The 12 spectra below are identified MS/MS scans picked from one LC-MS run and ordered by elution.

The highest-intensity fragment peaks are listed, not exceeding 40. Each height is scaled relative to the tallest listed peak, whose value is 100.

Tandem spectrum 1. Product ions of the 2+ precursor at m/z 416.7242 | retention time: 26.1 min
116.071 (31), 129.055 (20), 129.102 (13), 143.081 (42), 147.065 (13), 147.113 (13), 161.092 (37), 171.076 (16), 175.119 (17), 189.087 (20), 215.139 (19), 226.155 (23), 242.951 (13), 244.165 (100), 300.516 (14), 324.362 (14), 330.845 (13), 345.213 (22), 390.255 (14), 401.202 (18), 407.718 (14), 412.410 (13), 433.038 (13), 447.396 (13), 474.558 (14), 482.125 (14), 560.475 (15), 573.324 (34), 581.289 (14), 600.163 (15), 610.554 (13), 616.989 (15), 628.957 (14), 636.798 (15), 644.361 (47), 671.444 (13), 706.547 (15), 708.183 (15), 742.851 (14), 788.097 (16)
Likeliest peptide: STADLTPK (confident, 99%)
Mass error: +0.1 ppm | Protein match: Ferroxidase-like protein (FOX1, Q8LL91) | Position in protein: 626-633 | Precursor neutral mass: 831.434 Da
Peaks accounted for: 129.102 (y1-H2O); 147.113 (y1); 161.092 (a2); 171.076 (b2-H2O); 189.087 (b2); 226.155 (y2-H2O); 244.165 (y2); 345.213 (y3); 401.202 (internal TADL); 407.718 (precursor-H2O(2+)); 573.324 (y5); 644.361 (y6)

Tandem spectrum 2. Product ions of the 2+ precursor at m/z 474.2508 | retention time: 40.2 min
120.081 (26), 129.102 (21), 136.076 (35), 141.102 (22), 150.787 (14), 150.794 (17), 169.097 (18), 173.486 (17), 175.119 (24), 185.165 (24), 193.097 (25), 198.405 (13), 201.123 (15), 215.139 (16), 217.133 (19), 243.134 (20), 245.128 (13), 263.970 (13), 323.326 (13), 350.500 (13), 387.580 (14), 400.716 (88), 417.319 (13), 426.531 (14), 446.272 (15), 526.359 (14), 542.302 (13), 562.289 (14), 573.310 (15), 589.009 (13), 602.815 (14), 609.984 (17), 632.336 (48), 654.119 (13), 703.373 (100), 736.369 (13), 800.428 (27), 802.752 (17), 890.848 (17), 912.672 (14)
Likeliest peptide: FPAGEAVTR (confident, 99%)
Mass error: -0.2 ppm | Protein match: DNA ligase (NAD(+)) (CHLRE_06g294200v5, A0A2K3DQM5) | Position in protein: 540-548 | Precursor neutral mass: 946.487 Da
Peaks accounted for: 120.081 (F immonium); 141.102 (internal PA-CO); 169.097 (internal PA); 175.119 (y1); 201.123 (internal VT); 217.133 (a2); 245.128 (b2); 400.716 (y8(2+)); 446.272 (y4); 632.336 (y6); 703.373 (y7); 800.428 (y8)

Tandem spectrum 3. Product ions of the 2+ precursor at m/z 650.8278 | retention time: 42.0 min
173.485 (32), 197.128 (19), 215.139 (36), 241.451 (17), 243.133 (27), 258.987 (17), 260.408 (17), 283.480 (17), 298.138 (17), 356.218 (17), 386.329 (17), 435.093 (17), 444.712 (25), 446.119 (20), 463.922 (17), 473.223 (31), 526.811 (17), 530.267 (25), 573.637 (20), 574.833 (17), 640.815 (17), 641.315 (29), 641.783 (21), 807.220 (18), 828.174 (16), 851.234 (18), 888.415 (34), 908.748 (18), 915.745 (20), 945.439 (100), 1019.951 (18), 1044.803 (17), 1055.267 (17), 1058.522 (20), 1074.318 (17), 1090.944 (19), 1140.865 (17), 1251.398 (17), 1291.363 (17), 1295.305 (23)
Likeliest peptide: ELIGPTDSNQAR (fairly confident, 90%)
Mass error: -0.6 ppm | Protein match: Nucleoside diphosphate kinase (CHLRE_12g558700v5, A8JGW5) | Position in protein: 174-185 | Precursor neutral mass: 1299.641 Da
Peaks accounted for: 215.139 (a2); 243.133 (b2); 356.218 (b3); 444.712 (y8(2+)); 473.223 (y9(2+)); 888.415 (y8); 945.439 (y9); 1058.522 (y10)

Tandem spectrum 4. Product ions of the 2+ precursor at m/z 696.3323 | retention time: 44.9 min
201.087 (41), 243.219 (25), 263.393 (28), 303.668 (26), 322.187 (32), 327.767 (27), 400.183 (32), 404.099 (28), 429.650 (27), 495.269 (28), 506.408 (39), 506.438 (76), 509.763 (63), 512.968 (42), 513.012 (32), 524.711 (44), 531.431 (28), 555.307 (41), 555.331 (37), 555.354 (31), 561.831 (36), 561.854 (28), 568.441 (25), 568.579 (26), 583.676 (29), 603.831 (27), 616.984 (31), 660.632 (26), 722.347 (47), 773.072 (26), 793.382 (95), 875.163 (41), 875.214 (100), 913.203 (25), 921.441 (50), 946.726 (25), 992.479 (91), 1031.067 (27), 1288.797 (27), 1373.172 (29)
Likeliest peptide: AEAQAQAAEFEAR (fairly confident, 90%)
Mass error: +1.7 ppm | Protein match: Guanylate kinase 1 (CHLRE_08g377350v5, A0A2K3DHS7) | Position in protein: 737-749 | Precursor neutral mass: 1390.650 Da
Peaks accounted for: 201.087 (b2); 400.183 (b4); 722.347 (y6); 793.382 (y7); 921.441 (y8); 992.479 (y9)

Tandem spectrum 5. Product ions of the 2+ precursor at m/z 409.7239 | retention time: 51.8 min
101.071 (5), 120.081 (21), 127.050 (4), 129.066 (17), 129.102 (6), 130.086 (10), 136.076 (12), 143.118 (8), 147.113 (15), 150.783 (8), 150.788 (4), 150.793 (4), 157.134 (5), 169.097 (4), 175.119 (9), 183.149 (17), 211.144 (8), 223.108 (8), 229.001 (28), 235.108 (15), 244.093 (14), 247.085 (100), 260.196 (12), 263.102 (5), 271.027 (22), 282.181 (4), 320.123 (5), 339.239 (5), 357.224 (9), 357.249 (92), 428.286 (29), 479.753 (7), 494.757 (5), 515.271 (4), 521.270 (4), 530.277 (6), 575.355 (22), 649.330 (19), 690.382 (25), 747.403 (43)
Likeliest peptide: AGDFAPLK (confident, 99%)
Mass error: -0.2 ppm | Protein match: Carboxypeptidase (CHLRE_17g734900v5, A0A2K3CRC1) | Position in protein: 501-508 | Precursor neutral mass: 817.433 Da
Peaks accounted for: 101.071 (a2); 120.081 (F immonium); 129.066 (b2); 129.102 (y1-H2O); 130.086 (y1-NH3); 147.113 (y1); 169.097 (internal AP); 183.149 (internal PL-CO); 211.144 (internal PL); 235.108 (internal DF-CO); 244.093 (b3); 260.196 (y2); 263.102 (internal DF); 282.181 (internal APL); 320.123 (internal GDF); 339.239 (y3-H2O); 357.249 (y3); 428.286 (y4); 575.355 (y5); 690.382 (y6); 747.403 (y7)

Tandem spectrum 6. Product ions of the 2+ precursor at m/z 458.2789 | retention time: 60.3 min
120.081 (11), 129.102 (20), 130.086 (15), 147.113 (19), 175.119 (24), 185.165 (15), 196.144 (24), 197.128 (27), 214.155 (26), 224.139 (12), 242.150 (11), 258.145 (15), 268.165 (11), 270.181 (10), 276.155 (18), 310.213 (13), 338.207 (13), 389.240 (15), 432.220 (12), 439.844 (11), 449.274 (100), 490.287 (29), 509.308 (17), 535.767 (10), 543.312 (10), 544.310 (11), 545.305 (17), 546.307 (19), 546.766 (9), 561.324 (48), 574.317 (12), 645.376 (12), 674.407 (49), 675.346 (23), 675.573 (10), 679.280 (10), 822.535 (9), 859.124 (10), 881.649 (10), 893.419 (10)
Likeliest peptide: QLLATIEK (confident, 99%)
Mass error: -0.5 ppm | Protein match: Methionine aminopeptidase 2 (CHLRE_16g652100v5, A8J9E6) | Position in protein: 433-440 | Precursor neutral mass: 914.543 Da
Peaks accounted for: 129.102 (y1-H2O); 130.086 (y1-NH3); 147.113 (y1); 214.155 (a2); 224.139 (b2-H2O); 242.150 (b2); 258.145 (y2-H2O); 276.155 (y2); 338.207 (b3-NH3); 389.240 (y3); 449.274 (precursor-H2O(2+)); 490.287 (y4); 509.308 (b5-H2O); 543.312 (y5-H2O); 561.324 (y5); 674.407 (y6)

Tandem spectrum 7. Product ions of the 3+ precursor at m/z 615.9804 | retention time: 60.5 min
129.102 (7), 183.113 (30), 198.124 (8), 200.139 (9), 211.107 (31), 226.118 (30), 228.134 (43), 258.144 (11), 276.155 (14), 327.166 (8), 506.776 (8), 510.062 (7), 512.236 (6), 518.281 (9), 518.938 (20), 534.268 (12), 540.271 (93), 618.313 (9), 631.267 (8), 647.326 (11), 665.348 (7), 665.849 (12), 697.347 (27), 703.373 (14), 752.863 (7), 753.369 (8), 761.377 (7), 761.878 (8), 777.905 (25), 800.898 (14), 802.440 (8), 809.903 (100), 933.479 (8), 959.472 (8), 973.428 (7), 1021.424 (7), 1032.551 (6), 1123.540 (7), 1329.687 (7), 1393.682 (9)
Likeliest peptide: LNPQTGLVDM(ox)DKLEEK (fairly confident, 90%)
Mass error: +0.2 ppm | Protein match: Serine hydroxymethyltransferase (CHLRE_06g293950v5, A0A2K3DQH9) | Position in protein: 176-191 | Precursor neutral mass: 1844.919 Da
Peaks accounted for: 129.102 (y1-H2O); 198.124 (internal PQ-CO); 200.139 (a2); 211.107 (b2-NH3); 226.118 (internal PQ); 228.134 (b2); 258.144 (y2-H2O); 276.155 (y2); 327.166 (internal PQT); 512.236 (y8(2+)); 518.281 (y4); 540.271 (y14(3+)); 618.313 (y10(2+)); 665.348 (y12-CH4SO(2+)); 697.347 (y12(2+)); 752.863 (y13-NH3(2+)); 753.369 (y13-NH3(2+) isotope); 761.377 (y13(2+)); 761.878 (y13(2+) isotope); 777.905 (y14-CH4SO(2+)); 800.898 (y14-H2O(2+)); 809.903 (y14(2+)); 959.472 (y8-CH4SO); 1329.687 (y12-CH4SO); 1393.682 (y12)

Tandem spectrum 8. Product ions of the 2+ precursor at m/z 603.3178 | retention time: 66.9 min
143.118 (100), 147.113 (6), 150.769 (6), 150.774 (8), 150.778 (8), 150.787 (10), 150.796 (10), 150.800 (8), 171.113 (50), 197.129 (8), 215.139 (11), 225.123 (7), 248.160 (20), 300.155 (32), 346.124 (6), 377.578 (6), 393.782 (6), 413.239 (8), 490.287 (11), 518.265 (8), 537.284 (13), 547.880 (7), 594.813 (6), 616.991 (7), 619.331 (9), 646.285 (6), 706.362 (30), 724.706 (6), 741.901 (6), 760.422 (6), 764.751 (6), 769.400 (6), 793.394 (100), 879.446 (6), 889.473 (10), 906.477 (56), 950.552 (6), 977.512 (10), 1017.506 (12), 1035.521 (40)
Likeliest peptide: GLELSSEELTK (confident, 99%)
Mass error: +1.9 ppm | Protein match: Peptidase M16C associated domain-containing protein (CHLRE_01g020918v5, A0A2K3E651) | Position in protein: 985-995 | Precursor neutral mass: 1204.621 Da
Peaks accounted for: 143.118 (a2); 147.113 (y1); 171.113 (b2); 197.129 (internal LT-H2O); 215.139 (internal LT); 248.160 (y2); 300.155 (b3); 346.124 (internal SEE); 413.239 (b4); 490.287 (y4); 518.265 (y9(2+)); 619.331 (y5); 706.362 (y6); 793.394 (y7); 906.477 (y8); 1017.506 (y9-H2O); 1035.521 (y9)

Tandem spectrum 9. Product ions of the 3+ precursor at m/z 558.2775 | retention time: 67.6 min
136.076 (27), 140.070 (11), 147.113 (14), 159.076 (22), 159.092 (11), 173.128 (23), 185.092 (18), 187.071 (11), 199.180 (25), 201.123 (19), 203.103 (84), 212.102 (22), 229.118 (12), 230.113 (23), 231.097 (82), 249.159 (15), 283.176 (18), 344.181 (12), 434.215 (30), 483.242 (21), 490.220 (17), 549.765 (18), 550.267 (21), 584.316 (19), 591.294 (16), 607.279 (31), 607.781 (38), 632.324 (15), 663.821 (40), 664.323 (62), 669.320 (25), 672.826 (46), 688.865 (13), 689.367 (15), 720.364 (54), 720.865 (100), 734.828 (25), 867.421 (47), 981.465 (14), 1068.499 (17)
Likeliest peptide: GATVYLSNPTWGNHR (confident, 99%)
Mass error: -0.6 ppm | Protein match: Aspartate aminotransferase (CHLRE_02g097900v5, A8I263) | Position in protein: 148-162 | Precursor neutral mass: 1671.811 Da
Peaks accounted for: 136.076 (Y immonium); 159.092 (W immonium); 212.102 (b3-H2O); 230.113 (b3); 434.215 (y7(2+)); 483.242 (y4); 591.294 (y10(2+)); 663.821 (y11-H2O(2+)); 664.323 (y11-H2O(2+) isotope); 669.320 (y5); 672.826 (y11(2+)); 867.421 (y7); 981.465 (y8); 1068.499 (y9)

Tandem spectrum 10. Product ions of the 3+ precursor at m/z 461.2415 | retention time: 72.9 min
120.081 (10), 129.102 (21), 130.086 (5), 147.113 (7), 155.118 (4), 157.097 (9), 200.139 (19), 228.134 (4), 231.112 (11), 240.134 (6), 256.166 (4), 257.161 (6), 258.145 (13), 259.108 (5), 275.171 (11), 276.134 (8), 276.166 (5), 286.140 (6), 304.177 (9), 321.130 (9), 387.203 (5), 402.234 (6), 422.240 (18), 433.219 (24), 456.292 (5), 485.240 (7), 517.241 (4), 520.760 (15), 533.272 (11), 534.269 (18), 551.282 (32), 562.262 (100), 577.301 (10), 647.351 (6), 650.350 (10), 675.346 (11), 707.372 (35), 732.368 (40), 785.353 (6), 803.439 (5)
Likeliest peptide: RFEELGVEFQK (confident, 99%)
Mass error: -0.8 ppm | Protein match: Lactoylglutathione lyase (CHLRE_04g216100v5, A0A2K3DTQ5) | Position in protein: 178-188 | Precursor neutral mass: 1380.703 Da
Peaks accounted for: 120.081 (F immonium); 129.102 (y1-H2O); 130.086 (y1-NH3); 147.113 (y1); 157.097 (internal GV); 257.161 (y2-H2O); 258.145 (y2-NH3); 275.171 (y2); 276.134 (internal FQ); 286.140 (internal GVE); 304.177 (b2); 422.240 (y3); 433.219 (b3); 533.272 (y4-H2O); 534.269 (a4); 551.282 (y4); 562.262 (b4); 647.351 (a5); 650.350 (y5); 675.346 (b5); 707.372 (y6); 732.368 (b6)

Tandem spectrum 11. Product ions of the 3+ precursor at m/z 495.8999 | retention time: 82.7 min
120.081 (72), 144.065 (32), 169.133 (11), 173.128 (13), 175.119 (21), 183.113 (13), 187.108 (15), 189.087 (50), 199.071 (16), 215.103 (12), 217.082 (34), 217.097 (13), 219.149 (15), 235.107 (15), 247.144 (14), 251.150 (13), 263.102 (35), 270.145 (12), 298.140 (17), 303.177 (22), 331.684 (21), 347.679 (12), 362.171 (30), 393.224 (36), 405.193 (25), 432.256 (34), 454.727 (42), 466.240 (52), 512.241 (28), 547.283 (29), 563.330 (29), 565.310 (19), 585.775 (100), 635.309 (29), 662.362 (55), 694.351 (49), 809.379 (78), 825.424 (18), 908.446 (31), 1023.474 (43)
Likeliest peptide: DTVFDVDFDKER (confident, 99%)
Mass error: -0.3 ppm | Precursor neutral mass: 1484.678 Da
Peaks accounted for: 120.081 (F immonium); 175.119 (y1); 187.108 (internal DV-CO); 189.087 (a2); 199.071 (b2-H2O); 215.103 (internal DV); 217.082 (b2); 219.149 (internal VF-CO); 235.107 (internal FD-CO); 247.144 (internal VF); 263.102 (internal FD); 298.140 (b3-H2O); 347.679 (y5(2+)); 362.171 (internal VFD); 405.193 (y6(2+)); 432.256 (y3); 454.727 (y7(2+)); 512.241 (y8(2+)); 547.283 (y4); 585.775 (y9(2+)); 635.309 (y10(2+)); 694.351 (y5); 809.379 (y6); 908.446 (y7); 1023.474 (y8)

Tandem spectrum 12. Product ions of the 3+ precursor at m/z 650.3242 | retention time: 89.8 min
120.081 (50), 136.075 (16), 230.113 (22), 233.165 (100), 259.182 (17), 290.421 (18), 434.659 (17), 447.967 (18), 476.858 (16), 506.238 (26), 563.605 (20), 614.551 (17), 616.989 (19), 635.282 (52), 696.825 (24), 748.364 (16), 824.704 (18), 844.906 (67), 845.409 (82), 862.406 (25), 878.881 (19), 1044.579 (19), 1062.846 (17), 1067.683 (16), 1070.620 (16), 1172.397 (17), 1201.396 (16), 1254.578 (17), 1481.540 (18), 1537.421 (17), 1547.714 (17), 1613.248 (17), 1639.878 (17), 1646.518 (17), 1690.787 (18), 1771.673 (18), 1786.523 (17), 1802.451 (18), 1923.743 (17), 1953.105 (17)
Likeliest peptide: FLPVTHASYANLEEMAR (fairly confident, 90%)
Mass error: -0.3 ppm | Protein match: THUMP domain-containing protein (CHLRE_14g629550v5, A0A2K3CYK3) | Position in protein: 234-250 | Precursor neutral mass: 1947.951 Da
Peaks accounted for: 120.081 (F immonium); 136.075 (Y immonium); 233.165 (a2); 506.238 (y4); 563.605 (y15(3+)); 635.282 (y5); 748.364 (y6); 844.906 (y15(2+)); 845.409 (y15(2+) isotope); 862.406 (y7); 1254.578 (y11)

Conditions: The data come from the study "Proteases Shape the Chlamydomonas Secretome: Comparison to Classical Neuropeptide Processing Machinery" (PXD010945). Sample origin: Chlamydomonas reinhardtii. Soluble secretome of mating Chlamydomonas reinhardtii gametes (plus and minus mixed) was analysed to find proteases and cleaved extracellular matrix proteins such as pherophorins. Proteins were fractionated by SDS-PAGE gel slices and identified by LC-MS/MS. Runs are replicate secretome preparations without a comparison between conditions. Cleaved with trypsin. The data come from Orbitrap Fusion.